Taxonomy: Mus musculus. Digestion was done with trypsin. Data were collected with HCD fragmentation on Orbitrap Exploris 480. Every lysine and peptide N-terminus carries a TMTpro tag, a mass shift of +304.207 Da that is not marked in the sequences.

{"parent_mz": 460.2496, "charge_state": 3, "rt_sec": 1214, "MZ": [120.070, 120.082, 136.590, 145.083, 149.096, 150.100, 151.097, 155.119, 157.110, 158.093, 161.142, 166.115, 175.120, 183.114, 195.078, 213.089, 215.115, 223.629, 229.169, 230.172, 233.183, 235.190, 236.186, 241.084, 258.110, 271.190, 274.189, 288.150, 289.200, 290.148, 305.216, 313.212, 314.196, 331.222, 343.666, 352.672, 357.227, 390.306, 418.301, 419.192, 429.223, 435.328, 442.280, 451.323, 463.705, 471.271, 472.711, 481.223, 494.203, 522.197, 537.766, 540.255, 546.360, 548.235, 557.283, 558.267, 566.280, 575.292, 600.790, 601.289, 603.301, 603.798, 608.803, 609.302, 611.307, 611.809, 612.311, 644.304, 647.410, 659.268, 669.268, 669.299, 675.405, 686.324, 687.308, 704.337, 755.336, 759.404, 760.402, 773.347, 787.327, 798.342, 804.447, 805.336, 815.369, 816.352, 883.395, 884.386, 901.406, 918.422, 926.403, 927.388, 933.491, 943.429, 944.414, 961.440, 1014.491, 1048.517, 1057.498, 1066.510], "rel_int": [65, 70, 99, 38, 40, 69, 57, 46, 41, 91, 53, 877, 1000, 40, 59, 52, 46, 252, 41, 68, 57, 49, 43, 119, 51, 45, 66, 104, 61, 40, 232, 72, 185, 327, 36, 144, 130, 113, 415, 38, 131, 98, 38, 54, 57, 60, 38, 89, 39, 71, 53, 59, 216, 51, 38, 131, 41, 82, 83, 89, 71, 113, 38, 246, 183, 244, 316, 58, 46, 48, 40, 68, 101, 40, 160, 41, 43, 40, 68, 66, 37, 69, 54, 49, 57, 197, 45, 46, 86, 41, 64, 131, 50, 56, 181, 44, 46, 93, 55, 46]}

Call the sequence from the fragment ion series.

From precursor m/z 460.2496 and charge 3+, the neutral mass comes to 1377.727 Da.

y ladder from the C-terminus, baseline water + proton = 19.018:
y1 175.120: +156.102 = R
y2 331.222: +156.102 = R
y4 575.292: +244.070 = a gap that fits D + E, or M(+15.99) + P (order open)
y5 704.337: +129.045 = E
y7 961.440: +257.103 = a gap that fits A + W, or E + Q (order open)
End of the y ladder to MH+: 417.29 = L/I with the terminal +304.21

b series, N-terminal residue first, counted from a proton (1.007):
b1 418.301: +417.294 = L/I with the terminal +304.21
b2 546.360: +128.059 = Q
b3 675.405: +129.045 = E
b4 804.447: +129.042 = E
b5 933.491: +129.044 = E
b6 1048.517: +115.026 = D
What is left from the last b ion to MH+ less water: 312.21 = perhaps R + R

Record: peptide LQEEEDRR, matched; mass 1377.717 Da, calculated. The mass differences alone cannot distinguish L from I.

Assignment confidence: 0.99
Ions assigned:
  157.110 y1-H2O
  158.093 y1-NH3
  166.115 y2²⁺
  175.120 y1
  215.115 y3-NH3²⁺
  223.629 y3²⁺
  258.110 int. QE
  288.150 y4²⁺
  305.216 whole tag
  313.212 y2-H2O
  314.196 y2-NH3
  331.222 y2
  343.666 y5-H2O²⁺
  352.672 y5²⁺
  390.306 a1
  418.301 b1
  429.223 y3-NH3
  472.711 y7-NH3²⁺
  481.223 y7²⁺
  546.360 b2
  557.283 y4-H2O
  558.267 y4-NH3
  575.292 y4
  647.410 a3
  675.405 b3
  686.324 y5-H2O
  687.308 y5-NH3
  704.337 y5
  804.447 b4
  815.369 y6-H2O
  816.352 y6-NH3
  933.491 b5
  943.429 y7-H2O
  944.414 y7-NH3
  961.440 y7
  1048.517 b6